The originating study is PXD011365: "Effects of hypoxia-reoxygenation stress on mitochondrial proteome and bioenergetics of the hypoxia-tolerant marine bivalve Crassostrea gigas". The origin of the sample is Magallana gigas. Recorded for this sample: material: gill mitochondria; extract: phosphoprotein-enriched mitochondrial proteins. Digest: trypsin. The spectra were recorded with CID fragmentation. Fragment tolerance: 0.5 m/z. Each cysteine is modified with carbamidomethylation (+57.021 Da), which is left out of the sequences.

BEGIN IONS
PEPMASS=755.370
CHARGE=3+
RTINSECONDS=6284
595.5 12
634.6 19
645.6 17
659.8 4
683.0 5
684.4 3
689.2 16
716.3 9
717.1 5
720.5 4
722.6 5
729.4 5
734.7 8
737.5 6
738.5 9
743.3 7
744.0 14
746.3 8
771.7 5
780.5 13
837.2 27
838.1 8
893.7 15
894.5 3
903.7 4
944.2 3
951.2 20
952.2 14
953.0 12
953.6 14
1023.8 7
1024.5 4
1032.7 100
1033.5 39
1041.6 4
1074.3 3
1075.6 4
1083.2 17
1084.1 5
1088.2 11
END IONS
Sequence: VTYDLIQLEGCKDGTYNFK
Confidence: near certain
Elemental formula: C101H154N24O33S
Theoretical neutral mass: 2263.0831 Da
Bonds covered: 10 of 18
Measured neutral mass: 2263.088 Da
Matched peaks:
- 595.5: y10^2
- 634.6: y16^3
- 659.8: y11^2
- 716.3: y12^2
- 729.4: y6
- 780.5: y13^2
- 837.2: y14^2
- 893.7: y15^2
- 951.2: y16^2
- 1032.7: y17^2
- 1075.6: b9
- 1083.2: y18^2